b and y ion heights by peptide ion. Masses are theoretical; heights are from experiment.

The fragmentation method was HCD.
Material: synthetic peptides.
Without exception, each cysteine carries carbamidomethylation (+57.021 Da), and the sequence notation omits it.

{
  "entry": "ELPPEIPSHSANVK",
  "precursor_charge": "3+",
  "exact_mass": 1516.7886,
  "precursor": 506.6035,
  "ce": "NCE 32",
  "productMz": [147.113,243.134,246.181,328.180,340.187,360.224,420.222,431.261,437.239,476.764,518.293,541.285,589.812,638.338,655.352,742.384,839.437,952.521,1081.564,1178.616],
  "int": [1312,1639,492,1148,2952,492,4427,820,2296,1639,3114,328,9014,9999,820,820,9671,1312,656,656],
  "label": ["y1+","b2+","y2+","y6++","b3+","y3+","y8++","y4+","b4+","y9++","y5+","y10++","y11++","y12++","y6+","y7+","y8+","y9+","y10+","y11+"]
}

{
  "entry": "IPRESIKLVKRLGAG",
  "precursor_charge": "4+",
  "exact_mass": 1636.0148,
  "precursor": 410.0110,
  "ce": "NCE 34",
  "productMz": [147.076,211.144,301.193,350.727,407.269,412.753,469.295,471.316,473.283,476.300,508.651,583.320,601.378,635.896,696.404,700.446,813.531,824.499,941.625],
  "int": [300,200,200,700,1100,1899,100,600,900,200,9999,2600,3601,100,100,4099,2099,300,200],
  "label": ["y2+","b2+","y6++","y7++","y8++","b7++","b8++","y9++","y5+","y13+++","y14+++","b5+","y6+","y12++","b6+","y7+","y8+","b7+","y9+"]
}

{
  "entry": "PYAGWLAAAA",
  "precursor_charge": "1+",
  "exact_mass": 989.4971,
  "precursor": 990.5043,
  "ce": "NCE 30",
  "productMz": [161.092,261.123,332.160,389.182,575.261,688.345,759.382,830.420,901.457],
  "int": [100,5497,9999,5497,6801,5400,4099,4499,1100],
  "label": ["y2+","b2+","b3+","b4+","b5+","b6+","b7+","b8+","b9+"]
}

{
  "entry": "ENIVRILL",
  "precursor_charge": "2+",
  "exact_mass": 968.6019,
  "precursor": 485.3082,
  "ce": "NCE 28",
  "productMz": [132.102,244.093,245.186,306.677,357.177,363.219,363.765,419.761,514.371,612.346,613.440,725.430,726.524,838.515,840.567],
  "int": [3701,3899,1800,300,1000,1000,500,400,6000,1000,9999,2800,5297,1800,1000],
  "label": ["y1+","b2+","y2+","b5++","b3+","b6++","y6++","b7++","y4+","b5+","y5+","b6+","y6+","b7+","y7+"]
}

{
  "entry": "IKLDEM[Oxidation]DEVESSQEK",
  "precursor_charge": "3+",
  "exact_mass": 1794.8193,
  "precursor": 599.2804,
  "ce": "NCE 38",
  "productMz": [147.113,242.186,246.127,276.155,355.270,373.691,404.214,431.205,470.297,491.246,495.726,578.278,599.340,707.321,721.285,746.375,806.389,861.402,935.432,990.445,1050.459],
  "int": [3701,2099,200,2500,800,200,1100,500,1300,3701,600,8998,2500,9999,200,800,3999,3000,500,2500,600],
  "label": ["y1+","b2+","y4++","y2+","b3+","b6++","y3+","b7++","b4+","y4+","b8++","y5+","b5+","y6+","y12++","b6+","y7+","b7+","y8+","b8+","y9+"]
}

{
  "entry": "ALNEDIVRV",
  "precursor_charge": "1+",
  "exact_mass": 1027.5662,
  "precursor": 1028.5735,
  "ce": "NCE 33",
  "productMz": [185.128,274.187,299.171,373.256,428.214,486.340,543.241,601.367,656.325,730.409,844.452,911.495],
  "int": [606,1212,1817,1515,1212,9999,6967,3940,2121,606,606,3029],
  "label": ["b2+","y2+","b3+","y3+","b4+","y4+","b5+","y5+","b6+","y6+","y7+","b8+"]
}

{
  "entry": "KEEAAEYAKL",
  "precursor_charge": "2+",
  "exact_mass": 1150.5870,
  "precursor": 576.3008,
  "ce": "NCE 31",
  "productMz": [260.197,331.234,387.187,494.297,529.262,658.304,694.377,765.414,821.368,892.405,894.457,1023.499],
  "int": [7939,1470,1764,2058,1176,4705,1176,1176,5879,9999,5294,3822],
  "label": ["y2+","y3+","b3+","y4+","b5+","b6+","y6+","y7+","b7+","b8+","y8+","y9+"]
}

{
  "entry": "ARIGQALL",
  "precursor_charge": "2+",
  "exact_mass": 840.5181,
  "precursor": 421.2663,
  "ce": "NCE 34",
  "productMz": [132.102,228.146,245.186,263.658,299.177,398.251,526.310,597.347,710.431],
  "int": [2300,400,600,400,500,300,3200,9999,1899],
  "label": ["y1+","b2+","y2+","b5++","b6++","b4+","b5+","b6+","b7+"]
}

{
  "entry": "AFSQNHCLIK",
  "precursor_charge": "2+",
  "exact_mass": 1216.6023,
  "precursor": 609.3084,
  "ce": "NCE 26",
  "productMz": [147.113,219.113,260.197,306.145,373.281,456.740,500.256,533.312,573.790,670.370,685.305,784.413,845.336,912.472,958.420,999.504,1071.504],
  "int": [3300,2900,1600,400,400,500,9999,1400,3300,1500,600,2300,500,1100,2300,5698,3798],
  "label": ["y1+","b2+","y2+","b3+","y3+","y7++","y8++","y4+","y9++","y5+","b6+","y6+","b7+","y7+","b8+","y8+","b9+"]
}